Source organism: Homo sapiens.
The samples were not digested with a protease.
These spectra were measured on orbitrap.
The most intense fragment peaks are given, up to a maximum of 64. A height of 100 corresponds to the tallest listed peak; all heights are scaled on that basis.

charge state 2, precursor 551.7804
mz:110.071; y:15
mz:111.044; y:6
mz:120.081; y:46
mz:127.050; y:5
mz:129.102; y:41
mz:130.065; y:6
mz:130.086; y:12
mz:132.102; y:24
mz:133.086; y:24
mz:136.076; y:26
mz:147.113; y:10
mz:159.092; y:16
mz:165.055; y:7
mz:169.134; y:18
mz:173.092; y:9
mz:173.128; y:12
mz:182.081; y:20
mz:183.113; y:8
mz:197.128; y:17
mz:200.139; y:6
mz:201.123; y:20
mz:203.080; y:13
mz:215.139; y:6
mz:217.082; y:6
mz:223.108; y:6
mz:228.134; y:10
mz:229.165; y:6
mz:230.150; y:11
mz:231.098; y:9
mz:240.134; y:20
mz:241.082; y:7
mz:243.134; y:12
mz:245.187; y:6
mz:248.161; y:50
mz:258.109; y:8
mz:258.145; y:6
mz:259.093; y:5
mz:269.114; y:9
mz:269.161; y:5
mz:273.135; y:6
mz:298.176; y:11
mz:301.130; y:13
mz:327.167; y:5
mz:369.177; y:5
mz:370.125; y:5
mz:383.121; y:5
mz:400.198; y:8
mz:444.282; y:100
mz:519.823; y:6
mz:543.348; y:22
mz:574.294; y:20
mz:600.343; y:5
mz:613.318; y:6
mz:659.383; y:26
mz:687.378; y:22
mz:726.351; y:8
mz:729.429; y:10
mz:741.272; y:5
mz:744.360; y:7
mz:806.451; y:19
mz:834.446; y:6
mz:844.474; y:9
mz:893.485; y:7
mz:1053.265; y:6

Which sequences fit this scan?
TRTSQLFSY, near certain, 99%

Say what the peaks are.
y1 = 182.081, y2 = 269.114, y6 = 744.360, b5 = 574.294, b6 = 687.378, b7 = 834.446, y6-18 = 726.351, a6 = 659.383, a7 = 806.451, imm. F = 120.081, imm. Y = 136.076

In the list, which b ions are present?
b5, b6 and b7.